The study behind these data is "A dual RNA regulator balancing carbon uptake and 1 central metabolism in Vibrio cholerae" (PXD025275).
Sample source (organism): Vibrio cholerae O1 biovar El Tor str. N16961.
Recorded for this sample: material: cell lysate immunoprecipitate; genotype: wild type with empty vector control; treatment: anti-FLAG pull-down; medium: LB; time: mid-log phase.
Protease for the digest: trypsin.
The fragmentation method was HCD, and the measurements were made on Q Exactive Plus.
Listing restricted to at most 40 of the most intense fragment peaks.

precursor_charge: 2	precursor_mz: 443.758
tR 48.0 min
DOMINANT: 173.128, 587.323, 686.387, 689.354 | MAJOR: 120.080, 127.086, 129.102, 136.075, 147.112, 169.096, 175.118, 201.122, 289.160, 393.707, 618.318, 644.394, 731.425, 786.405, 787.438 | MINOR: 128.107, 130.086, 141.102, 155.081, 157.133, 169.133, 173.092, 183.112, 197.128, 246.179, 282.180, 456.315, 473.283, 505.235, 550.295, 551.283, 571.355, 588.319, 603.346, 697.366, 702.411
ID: VTVNNAIR
Probability correct: 99%
Modified residues: none
Explained intensity: 33%
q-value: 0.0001
Protein match: Regulatory protein LuxO (luxO, Q9KT84)
Position in protein: 106-113
Order not fixed by the main ion series: N5-I7
Assignments: 173.13: a2, 175.12: y1, 183.11: b2-18, 201.12: b2, 282.18: b3-18, 473.28: y4, 587.32: y5, 686.39: y6, 787.44: y7